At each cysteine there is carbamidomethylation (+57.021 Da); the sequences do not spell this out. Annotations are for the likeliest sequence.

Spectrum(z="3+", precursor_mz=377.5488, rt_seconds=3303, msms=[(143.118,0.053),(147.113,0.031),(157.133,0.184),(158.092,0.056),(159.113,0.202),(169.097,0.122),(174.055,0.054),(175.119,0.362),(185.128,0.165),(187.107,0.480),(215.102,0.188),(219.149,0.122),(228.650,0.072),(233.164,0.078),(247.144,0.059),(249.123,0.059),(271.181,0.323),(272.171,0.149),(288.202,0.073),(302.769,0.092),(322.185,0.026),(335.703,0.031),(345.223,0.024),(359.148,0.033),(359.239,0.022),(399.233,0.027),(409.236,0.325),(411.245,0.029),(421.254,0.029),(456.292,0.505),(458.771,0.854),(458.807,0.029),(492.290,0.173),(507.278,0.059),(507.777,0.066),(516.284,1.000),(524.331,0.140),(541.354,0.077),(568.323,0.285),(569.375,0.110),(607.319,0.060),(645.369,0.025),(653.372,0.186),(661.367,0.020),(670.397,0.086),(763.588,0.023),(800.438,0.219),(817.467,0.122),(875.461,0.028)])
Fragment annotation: 175.119 is y1 +R; 272.171 is y2 +P; 541.354 is y4 +LR; 271.181 is y4++; 670.397 is y5 +E; 335.703 is y5++; 817.467 is y6 +F; 409.236 is y6++; 458.771 is y7++ +V; 516.284 is y8++ +D; 215.102 is b2 +VD; 158.092 is y1-NH3; 411.245 is y3-NH3; 524.331 is y4-NH3; 653.372 is y5-NH3; 800.438 is y6-NH3; 507.278 is y8-H2O++; 187.107 is a2; 219.149 is internal VF-CO; 247.144 is internal VF; 399.233 is internal ELR; 507.777 is y8-H2O++ iso1
Sequence: VDVFELRPR, 99%
Modified residues: none | Precursor error: +0.2 ppm | Stretches of unproven order: L6-R7

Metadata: Sample conditions: organism: Homo sapiens (ancient); material: dental calculus; extract: demineralized, SP3 protein extraction. Digest: trypsin. The instrument was Q Exactive.